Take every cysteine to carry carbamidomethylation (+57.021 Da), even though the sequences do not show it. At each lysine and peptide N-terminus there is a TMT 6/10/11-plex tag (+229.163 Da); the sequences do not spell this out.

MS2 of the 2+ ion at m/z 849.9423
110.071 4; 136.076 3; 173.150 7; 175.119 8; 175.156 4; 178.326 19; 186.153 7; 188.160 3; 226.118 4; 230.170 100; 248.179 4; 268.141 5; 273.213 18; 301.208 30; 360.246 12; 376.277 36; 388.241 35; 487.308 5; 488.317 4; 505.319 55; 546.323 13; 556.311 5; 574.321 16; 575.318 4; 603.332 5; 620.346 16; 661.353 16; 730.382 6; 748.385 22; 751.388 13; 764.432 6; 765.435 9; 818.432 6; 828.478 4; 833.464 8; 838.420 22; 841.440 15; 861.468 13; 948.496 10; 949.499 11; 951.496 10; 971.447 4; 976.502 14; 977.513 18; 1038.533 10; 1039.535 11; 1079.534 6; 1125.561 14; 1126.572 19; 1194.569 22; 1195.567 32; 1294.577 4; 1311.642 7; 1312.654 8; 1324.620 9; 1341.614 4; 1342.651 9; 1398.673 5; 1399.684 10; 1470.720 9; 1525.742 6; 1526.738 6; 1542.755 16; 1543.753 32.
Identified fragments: [(376.277, "y1 +K"), (505.319, "y2 +E"), (620.346, "y3 +D"), (751.388, "y4 +M"), (838.420, "y5 +S"), (951.496, "y6 +L"), (1038.533, "y7 +S"), (1125.561, "y8 +S"), (1311.642, "y9 +W"), (1398.673, "y10 +S"), (301.208, "b1 +A"), (388.241, "b2 +S"), (574.321, "b3 +W"), (661.353, "b4 +S"), (748.385, "b5 +S"), (861.468, "b6 +L"), (948.496, "b7 +S"), (1079.534, "b8 +M"), (1194.569, "b9 +D"), (487.308, "y2-18"), (556.311, "b3-18"), (730.382, "b5-18"), (273.213, "a1"), (360.246, "a2"), (546.323, "a3"), (841.440, "prec-17^2"), (230.170, "whole tag"), (949.499, "b7+i"), (1039.535, "y7+i"), (1126.572, "y8+i"), (1195.567, "b9+i"), (1312.654, "y9+i")]
Suggested sequence: ASWSSLSMDEK
Conf.: near certain, 99%
Other contenders: none
Theoretical neutral mass: 1697.8700 Da
Bonds covered: 10 of 10
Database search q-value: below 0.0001
Protein: Cytochrome c oxidase subunit 4 isoform 1, mitochondrial (COX4I1, P13073)
Taxon: Homo sapiens
Precursor neutral mass: 1697.870 Da

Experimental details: The material is from Homo sapiens. Experimental condition: material: cultured cells. The proteins were cleaved with trypsin. Acquisition details: instrument Orbitrap Fusion Lumos, fragmentation HCD.